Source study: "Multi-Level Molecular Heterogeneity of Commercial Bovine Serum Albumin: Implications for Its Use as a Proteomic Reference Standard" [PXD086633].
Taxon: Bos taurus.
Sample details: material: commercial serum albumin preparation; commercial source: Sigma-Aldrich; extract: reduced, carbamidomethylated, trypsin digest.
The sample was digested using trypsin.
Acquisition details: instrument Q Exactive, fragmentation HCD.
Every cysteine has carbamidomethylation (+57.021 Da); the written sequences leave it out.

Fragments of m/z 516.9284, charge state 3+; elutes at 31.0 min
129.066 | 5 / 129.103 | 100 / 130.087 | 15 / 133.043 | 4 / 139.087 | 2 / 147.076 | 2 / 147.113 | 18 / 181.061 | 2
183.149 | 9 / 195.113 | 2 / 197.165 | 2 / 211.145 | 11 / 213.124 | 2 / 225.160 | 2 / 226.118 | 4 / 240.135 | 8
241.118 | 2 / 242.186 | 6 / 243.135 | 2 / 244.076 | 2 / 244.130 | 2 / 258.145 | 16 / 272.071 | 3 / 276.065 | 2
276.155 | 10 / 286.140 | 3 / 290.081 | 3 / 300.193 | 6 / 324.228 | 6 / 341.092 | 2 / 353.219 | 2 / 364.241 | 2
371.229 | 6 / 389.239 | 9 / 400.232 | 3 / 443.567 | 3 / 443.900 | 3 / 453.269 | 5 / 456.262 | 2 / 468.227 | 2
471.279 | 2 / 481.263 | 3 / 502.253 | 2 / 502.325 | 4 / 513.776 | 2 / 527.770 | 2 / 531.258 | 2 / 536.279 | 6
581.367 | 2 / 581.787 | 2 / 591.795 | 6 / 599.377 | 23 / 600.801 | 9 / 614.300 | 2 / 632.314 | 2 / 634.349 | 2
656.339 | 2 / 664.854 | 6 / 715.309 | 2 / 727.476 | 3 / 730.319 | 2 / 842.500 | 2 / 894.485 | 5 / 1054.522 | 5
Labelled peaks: 147.113 is y1 +K; 502.325 is y4 +Q[Deamidated]II; 599.377 is y5 +P; 300.193 is y5²⁺; 129.103 is y1-H2O; 130.087 is y1-NH3; 242.186 is y2-H2O
Best candidate: KSQAWSDM[Oxidation]PQ[Deamidated]IIK 0.40; SGLNAMECALLLEK 0.10; KSQAW[Oxidation]SDMPQ[Deamidated]IIK 0.10
Observed mass: 1547.763 Da